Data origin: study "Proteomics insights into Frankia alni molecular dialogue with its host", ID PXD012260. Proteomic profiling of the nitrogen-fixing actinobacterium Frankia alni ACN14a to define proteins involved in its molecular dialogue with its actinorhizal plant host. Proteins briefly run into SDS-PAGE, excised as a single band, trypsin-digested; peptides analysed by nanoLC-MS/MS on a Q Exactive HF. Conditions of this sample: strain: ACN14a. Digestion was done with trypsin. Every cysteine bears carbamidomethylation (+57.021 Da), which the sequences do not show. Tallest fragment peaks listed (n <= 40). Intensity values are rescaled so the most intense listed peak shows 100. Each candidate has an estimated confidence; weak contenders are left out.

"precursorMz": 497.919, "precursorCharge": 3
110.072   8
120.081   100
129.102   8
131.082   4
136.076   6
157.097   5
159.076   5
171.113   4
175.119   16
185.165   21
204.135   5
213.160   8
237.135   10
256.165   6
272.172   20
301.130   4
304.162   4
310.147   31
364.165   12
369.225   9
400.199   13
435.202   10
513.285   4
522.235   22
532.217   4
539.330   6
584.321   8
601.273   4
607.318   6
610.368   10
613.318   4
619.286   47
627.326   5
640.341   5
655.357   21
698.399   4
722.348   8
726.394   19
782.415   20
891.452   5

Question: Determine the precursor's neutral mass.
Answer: Evaluating 3 × (m/z − 1.00728) gives 1490.735 Da.

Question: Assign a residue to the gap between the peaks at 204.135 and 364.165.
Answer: Gap: 160.030 | Match: cysteine (C) with carbamidomethylation | Residue mass: 160.031

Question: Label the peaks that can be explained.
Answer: y2+ +GK at 204.135, y3+ +C at 364.165, y4+ +A at 435.202, y5+ +S at 522.235, y6+ +P at 619.286, y6++ at 310.147, b2+ +VH at 237.135, b3+ +Y at 400.199, b4+ +I at 513.285, b5+ +A at 584.321, b6+ +A at 655.357, b7+ +A at 726.394, y1-H2O+ at 129.102, y6-H2O+ at 601.273, a7+ at 698.399, int. SA-CO at 131.082, int. SA at 159.076, int. IAA at 256.165, int. HY at 301.130, immonium H at 110.072, immonium F at 120.081, immonium Y at 136.076

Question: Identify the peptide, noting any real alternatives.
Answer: VHYIAAAFPSACGK 99%

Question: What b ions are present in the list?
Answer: b2, b3, b4, b5, b6 and b7.

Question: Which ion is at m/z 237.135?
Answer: The ion at m/z 237.135 is b2+, corresponding to the first 2 residues (VH), charge 1+.